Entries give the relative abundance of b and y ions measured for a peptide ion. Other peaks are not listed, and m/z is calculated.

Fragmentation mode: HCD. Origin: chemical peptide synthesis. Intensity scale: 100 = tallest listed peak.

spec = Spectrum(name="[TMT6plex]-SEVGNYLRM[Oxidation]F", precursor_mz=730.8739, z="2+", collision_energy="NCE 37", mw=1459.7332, mass=np.array([166.086,313.122,317.202,446.245,545.313,574.817,602.335,648.334,716.378,879.441,992.525,1015.503]), height=np.array([6.0,5.0,16.0,46.0,31.0,48.0,27.0,5.0,100.0,81.0,39.0,3.0]), ann=["y1","y2","b1","b2","b3","b8 2+","b4","b9 2+","b5","b6","b7","y8"])

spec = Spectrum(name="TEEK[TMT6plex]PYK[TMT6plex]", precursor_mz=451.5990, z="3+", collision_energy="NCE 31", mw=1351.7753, mass=np.array([231.098,318.700,359.203,360.140,376.276,407.729,497.328,539.339,561.850,626.371,636.392,717.398]), height=np.array([38.0,38.0,9.0,6.0,33.0,2.0,29.0,30.0,40.0,5.0,100.0,18.0]), ann=["b2","y3 2+","b4 2+","b3","y1","b5 2+","y4 2+","y2","y5 2+","y6 2+","y3","b4"])

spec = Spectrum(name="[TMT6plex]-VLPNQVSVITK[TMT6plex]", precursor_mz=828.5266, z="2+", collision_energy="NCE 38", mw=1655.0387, mass=np.array([329.239,376.276,442.323,477.323,539.375,590.407,607.869,653.418,664.411,689.476,776.508,781.477,875.576,880.545,967.577,1003.635,1066.646,1117.678,1179.730,1214.731,1280.778,1327.815]), height=np.array([100.0,26.0,76.0,35.0,1.0,27.0,1.0,5.0,2.0,9.0,27.0,10.0,9.0,6.0,6.0,3.0,5.0,3.0,3.0,22.0,1.0,5.0]), ann=["b1","y1","b2","y2","b3","y3","y9 2+","b4","y10 2+","y4","y5","b5","y6","b6","b7","y7","b8","y8","b9","y9","b10","y10"])

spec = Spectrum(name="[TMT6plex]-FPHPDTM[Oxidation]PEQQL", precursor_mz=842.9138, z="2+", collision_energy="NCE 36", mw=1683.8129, mass=np.array([132.102,260.160,377.239,388.219,462.742,474.291,536.260,584.787,611.350,614.314,649.308,713.337,823.430,924.478,1071.513,1297.608]), height=np.array([4.0,6.0,51.0,4.0,15.0,9.0,32.0,3.0,100.0,19.0,18.0,12.0,28.0,18.0,15.0,3.0]), ann=["y1","y2","b1","y3","b6 2+","b2","b7 2+","b8 2+","b3","y5","b9 2+","b10 2+","b5","b6","b7","b9"])

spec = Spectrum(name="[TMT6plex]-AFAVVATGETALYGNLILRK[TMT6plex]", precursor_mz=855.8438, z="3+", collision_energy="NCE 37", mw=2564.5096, mass=np.array([301.207,376.276,448.276,519.313,521.850,532.377,603.382,618.381,645.461,659.924,695.443,717.450,745.966,758.545,788.487,810.488,838.998,871.629,889.534,925.041,946.556,974.575,985.672,1024.109,1042.693,1059.628,1075.599,1133.162,1247.683,1318.841,1360.767,1389.878,1490.926,1676.990,1778.037]), height=np.array([54.0,40.0,45.0,87.0,8.0,6.0,19.0,100.0,8.0,14.0,14.0,65.0,24.0,5.0,47.0,5.0,22.0,5.0,51.0,41.0,5.0,42.0,5.0,15.0,34.0,15.0,11.0,9.0,5.0,11.0,5.0,8.0,8.0,5.0,3.0]), ann=["b1","y1","b2","b3","y7 2+","y2","y8 2+","b4","y3","y9 2+","y10 2+","b5","y11 2+","y4","b6","y12 2+","y13 2+","y5","b7","y15 2+","b8","y16 2+","y6","y17 2+","y7","y18 2+","b9","y19 2+","b11","y9","b12","y10","y11","y13","y14"])

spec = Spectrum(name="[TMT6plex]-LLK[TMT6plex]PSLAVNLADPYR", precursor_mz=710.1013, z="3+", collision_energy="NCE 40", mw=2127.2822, mass=np.array([175.119,338.182,343.254,407.302,435.235,456.338,499.344,550.262,555.886,591.405,621.299,640.939,697.960,734.383,754.502,813.596,836.983,847.534,893.525,947.495,997.681,1018.532,1110.765,1131.616,1181.802,1218.648,1315.700]), height=np.array([28.0,2.0,16.0,12.0,100.0,10.0,13.0,1.0,18.0,29.0,1.0,10.0,20.0,1.0,3.0,5.0,1.0,5.0,1.0,2.0,1.0,3.0,1.0,1.0,2.0,1.0,8.0]), ann=["y1","y2","b1","b3 2+","y3","b2","b5 2+","y4","b6 2+","b7 2+","y5","b8 2+","b9 2+","y6","b10 2+","b3","y13 2+","b12 2+","y14 2+","y8","b5","y9","b6","y10","b7","y11","y12"])

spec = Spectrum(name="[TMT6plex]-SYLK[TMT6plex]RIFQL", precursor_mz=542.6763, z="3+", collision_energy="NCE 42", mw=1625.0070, mass=np.array([132.102,260.160,317.202,475.807,480.266,517.340,553.858,573.882,593.350,655.413,676.414,683.934]), height=np.array([20.5,11.4,36.4,84.1,100.0,6.8,4.5,6.8,15.9,20.5,13.6,11.4]), ann=["y1","y2","b1","b4 2+","b2","y6 2+","b5 2+","y7 2+","b3","y8 2+","y5","b7 2+"])

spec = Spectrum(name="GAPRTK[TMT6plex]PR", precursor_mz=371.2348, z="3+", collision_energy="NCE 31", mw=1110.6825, mass=np.array([129.066,175.119,272.172,315.218,365.742,382.220,420.766,492.319]), height=np.array([87.5,100.0,43.8,18.8,100.0,18.8,87.5,43.8]), ann=["b2","y1","y2","y3 2+","y4 2+","b4","b6 2+","y6 2+"])

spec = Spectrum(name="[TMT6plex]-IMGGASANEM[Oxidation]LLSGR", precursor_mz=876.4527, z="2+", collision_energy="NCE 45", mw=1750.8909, mass=np.array([175.119,232.140,319.172,343.254,432.257,474.295,531.316,545.341,588.338,659.375,746.407,817.444,931.487,1060.529]), height=np.array([58.0,26.0,20.0,100.0,16.0,36.0,22.0,20.0,41.0,50.0,54.0,28.0,33.0,18.0]), ann=["y1","y2","y3","b1","y4","b2","b3","y5","b4","b5","b6","b7","b8","b9"])

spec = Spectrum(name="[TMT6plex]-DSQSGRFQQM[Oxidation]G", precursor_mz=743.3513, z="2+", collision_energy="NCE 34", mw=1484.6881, mass=np.array([223.075,345.197,351.133,430.725,432.229,504.259,560.288,568.288,632.318,647.320,704.341,705.835,860.442,926.415,1135.569,1141.505]), height=np.array([14.0,100.0,7.0,34.0,22.0,11.0,34.0,35.0,68.0,47.0,18.0,15.0,5.0,5.0,8.0,20.0]), ann=["y2","b1","y3","b6 2+","b2","b7 2+","b3","b8 2+","b9 2+","b4","b5","b10 2+","b6","y8","b8","y10"])

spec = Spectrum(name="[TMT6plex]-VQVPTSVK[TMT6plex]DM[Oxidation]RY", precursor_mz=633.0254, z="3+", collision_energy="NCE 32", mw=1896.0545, mass=np.array([329.239,338.182,457.297,485.218,556.366,649.416,671.355,706.929,720.890,754.466,780.447,784.919,841.498,858.498,1341.703]), height=np.array([7.0,1.0,10.0,20.0,15.0,5.0,4.0,100.0,2.0,1.0,2.0,4.0,2.0,2.0,2.0]), ann=["b1","y2","b2","y3","b3","b8 2+","y9 2+","b9 2+","y10 2+","b5","b10 2+","y11 2+","b6","b11 2+","y9"])

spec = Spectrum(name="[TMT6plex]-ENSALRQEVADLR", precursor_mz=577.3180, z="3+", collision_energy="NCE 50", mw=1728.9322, mass=np.array([175.119,288.203,359.213,450.759,473.256,474.267,560.288,573.336,579.309,631.325,686.371,702.378,744.409,830.437,900.510]), height=np.array([89.0,100.0,16.0,4.0,17.0,6.0,28.0,4.0,6.0,21.0,2.0,2.0,8.0,3.0,2.0]), ann=["y1","y2","b1","b6 2+","b2","y4","b3","y5","b8 2+","b4","y12 2+","y6","b5","y7","b6"])

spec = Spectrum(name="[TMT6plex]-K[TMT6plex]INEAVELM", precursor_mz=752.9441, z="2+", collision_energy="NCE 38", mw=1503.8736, mass=np.array([150.058,263.142,472.302,507.821,557.355,587.428,621.877,678.419,700.512,814.555,943.598,1014.635,1113.703,1242.746]), height=np.array([9.0,7.0,68.0,100.0,54.0,8.0,67.0,6.0,2.0,3.0,7.0,10.0,5.0,4.0]), ann=["y1","y2","b4 2+","b5 2+","b6 2+","b1","b7 2+","b8 2+","b2","b3","b4","b5","b6","b7"])